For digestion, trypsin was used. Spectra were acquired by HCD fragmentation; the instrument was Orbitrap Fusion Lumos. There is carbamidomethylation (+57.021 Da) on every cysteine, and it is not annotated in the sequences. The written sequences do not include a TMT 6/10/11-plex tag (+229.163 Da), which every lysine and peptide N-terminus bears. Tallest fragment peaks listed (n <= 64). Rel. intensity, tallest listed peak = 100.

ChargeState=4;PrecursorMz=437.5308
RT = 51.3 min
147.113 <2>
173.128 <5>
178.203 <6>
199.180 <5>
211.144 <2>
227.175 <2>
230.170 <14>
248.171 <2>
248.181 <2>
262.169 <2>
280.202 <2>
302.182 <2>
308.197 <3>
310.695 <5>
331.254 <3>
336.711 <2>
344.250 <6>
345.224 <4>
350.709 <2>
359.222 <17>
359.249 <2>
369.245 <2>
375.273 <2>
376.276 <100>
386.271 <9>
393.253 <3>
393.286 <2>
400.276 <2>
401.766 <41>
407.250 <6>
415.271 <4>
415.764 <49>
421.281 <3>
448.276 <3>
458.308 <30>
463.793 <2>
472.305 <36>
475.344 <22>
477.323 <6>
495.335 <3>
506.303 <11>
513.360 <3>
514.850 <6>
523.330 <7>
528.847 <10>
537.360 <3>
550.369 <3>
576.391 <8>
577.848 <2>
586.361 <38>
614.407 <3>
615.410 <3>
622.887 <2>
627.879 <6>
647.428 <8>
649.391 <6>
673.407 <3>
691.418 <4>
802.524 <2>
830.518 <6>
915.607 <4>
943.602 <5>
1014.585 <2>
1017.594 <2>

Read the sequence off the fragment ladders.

The neutral mass calculated from the precursor m/z 437.5308 and charge 4+ is 1746.094 Da.

From a start of water plus a proton (19.018), the y ions read from the C-terminal end:
y1 376.276: +357.258 = K(+229.16)
y2 475.344: +99.068 = V
y3 576.391: +101.047 = T
y4 691.418: +115.027 = D
The whole peptide (MH+) lies 1055.68 above the last y ion, matching unidentified residues

Start at 1.007 (a proton) and follow the b series from the N-terminus:
b1 386.271: +385.264 = R with the terminal +229.16
b2 523.330: +137.059 = H
b? 830.518: +307.188 = unidentified residues
b? 943.602: +113.084 = L/I

b 943.602 plus y 691.418 differs from the neutral mass plus two protons by 113.09 = L/I

Putting the steps together: RH[307.188]LLDTVK. This is not a full sequence. Mass does not tell L from I, so L stands for either.

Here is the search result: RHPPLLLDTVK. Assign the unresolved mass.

Gap 307.188 -> PPL (307.190)
Total: 1746.092 Da calculated, 1746.094 Da from the precursor.

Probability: 0.99
Peaks accounted for: y1 376.28, b5²⁺ 415.76, b8²⁺ 586.36, b6²⁺ 472.31, y2 475.34, b4²⁺ 359.22, whole tag 230.17, b2-NH3 506.30, b7²⁺ 528.85, b1 386.27, y3 576.39, b2 523.33, internal PPLLLD 649.39, b9-H2O²⁺ 627.88, b5-NH3²⁺ 407.25, b5 830.52, b3²⁺ 310.70, internal LL-CO 199.18, b6 943.60, y4 691.42, a6 915.61, internal PPLL 421.28, a2 495.34, internal PPL 308.20, y4-H2O 673.41, b6-NH3²⁺ 463.79, a5 802.52, b3-NH3²⁺ 302.18, b8-NH3²⁺ 577.85, b2²⁺ 262.17, b4-NH3²⁺ 350.71, y1-NH3 359.25, internal PL 211.14, internal LL 227.18